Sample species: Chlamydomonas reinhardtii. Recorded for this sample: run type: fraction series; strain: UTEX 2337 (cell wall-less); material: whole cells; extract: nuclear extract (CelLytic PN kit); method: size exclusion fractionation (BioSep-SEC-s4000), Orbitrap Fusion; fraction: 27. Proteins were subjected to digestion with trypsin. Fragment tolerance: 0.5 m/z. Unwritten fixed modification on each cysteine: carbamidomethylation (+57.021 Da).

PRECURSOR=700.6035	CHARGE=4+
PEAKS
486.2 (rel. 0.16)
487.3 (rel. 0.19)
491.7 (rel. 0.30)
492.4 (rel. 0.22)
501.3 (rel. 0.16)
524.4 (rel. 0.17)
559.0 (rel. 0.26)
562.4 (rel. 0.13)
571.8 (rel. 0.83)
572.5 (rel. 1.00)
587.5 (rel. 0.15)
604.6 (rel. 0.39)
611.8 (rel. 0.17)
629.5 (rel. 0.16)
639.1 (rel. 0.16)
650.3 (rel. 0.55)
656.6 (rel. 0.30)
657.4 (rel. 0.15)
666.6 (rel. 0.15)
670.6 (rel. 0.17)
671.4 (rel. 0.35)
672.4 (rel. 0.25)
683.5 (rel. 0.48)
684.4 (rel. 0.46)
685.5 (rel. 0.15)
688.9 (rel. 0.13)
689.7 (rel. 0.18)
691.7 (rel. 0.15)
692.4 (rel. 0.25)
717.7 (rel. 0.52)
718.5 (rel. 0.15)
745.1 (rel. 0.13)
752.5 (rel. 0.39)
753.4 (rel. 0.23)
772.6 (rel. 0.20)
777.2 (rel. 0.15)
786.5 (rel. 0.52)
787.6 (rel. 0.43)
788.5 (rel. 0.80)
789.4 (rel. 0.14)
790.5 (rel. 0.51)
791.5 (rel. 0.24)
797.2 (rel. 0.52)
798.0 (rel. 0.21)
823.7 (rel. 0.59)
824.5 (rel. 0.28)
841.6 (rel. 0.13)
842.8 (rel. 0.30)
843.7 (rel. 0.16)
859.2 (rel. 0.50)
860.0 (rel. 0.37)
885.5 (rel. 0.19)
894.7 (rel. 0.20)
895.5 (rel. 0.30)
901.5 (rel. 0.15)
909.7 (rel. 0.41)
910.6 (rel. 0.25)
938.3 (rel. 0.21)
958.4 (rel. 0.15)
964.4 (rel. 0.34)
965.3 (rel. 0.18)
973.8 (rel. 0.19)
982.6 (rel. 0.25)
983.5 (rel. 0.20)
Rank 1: RDVDTNTANEIHPEPKPVDGLPEGAK [near certain]
Mods: none
Molecular formula: C119H191N35O43
Intensity explained: 18%
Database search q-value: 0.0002
Source protein: RCC1-like domain-containing protein (CHLRE_12g498450v5, A8JGJ7)
Location: 418-443
Taxon: Chlamydomonas reinhardtii
Precursor neutral mass: 2798.385 Da
Residues the ladder does not order: R1-D4, T5-A8, N9-H12, P13-E14, P15-K16, G20-L21, P22-K26
Assignments:
486.2: b4
501.3: y5
671.4: y7
717.7: y14²⁺
786.5: y8
797.2: b14²⁺
885.5: y9
909.7: b16²⁺
964.4: y18²⁺
982.6: y10